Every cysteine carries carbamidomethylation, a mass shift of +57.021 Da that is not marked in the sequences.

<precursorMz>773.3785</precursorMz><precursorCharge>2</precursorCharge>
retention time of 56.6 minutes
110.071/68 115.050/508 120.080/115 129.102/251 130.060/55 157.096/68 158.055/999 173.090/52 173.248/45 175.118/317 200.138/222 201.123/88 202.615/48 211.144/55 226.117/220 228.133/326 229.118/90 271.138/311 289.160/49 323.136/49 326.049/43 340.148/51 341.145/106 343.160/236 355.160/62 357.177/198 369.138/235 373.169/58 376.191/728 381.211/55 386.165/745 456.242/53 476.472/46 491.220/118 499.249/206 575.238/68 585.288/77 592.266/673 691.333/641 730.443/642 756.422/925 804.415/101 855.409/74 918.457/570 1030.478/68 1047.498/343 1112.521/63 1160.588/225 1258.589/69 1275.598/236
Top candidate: (+43.01)-NLDLENLVTDSNR
Posterior probability: 0.99
Backbone bonds with an ion: 12 of 12
Explained peaks: 158.055 b1, 386.165 b3, 376.191 y3, 592.266 y5, 691.333 y6, 918.457 y8, 1047.498 y9, 228.133 int NL, 175.118 y1, 271.138 b2, 1275.598 y11, 369.138 b3-NH3, 1160.588 y10, 200.138 int NL-CO, 499.249 b4, 357.177 int LEN, 491.220 y4, 804.415 y7, 229.118 int LD, 201.123 int VT, 855.409 b7, 1258.589 y11-NH3, 575.238 y5-NH3, 1030.478 y9-NH3, 130.060 a1, 456.242 int ENLV, 289.160 y2

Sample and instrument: Material from Homo sapiens was analysed. Sample details: material: lung tissue; clinical group: lung squamous cell carcinoma tumor; method: label-free LC-MS/MS, Q Exactive, basic reversed-phase fractionation; fraction: bRPLC fraction 11. These are HCD spectra.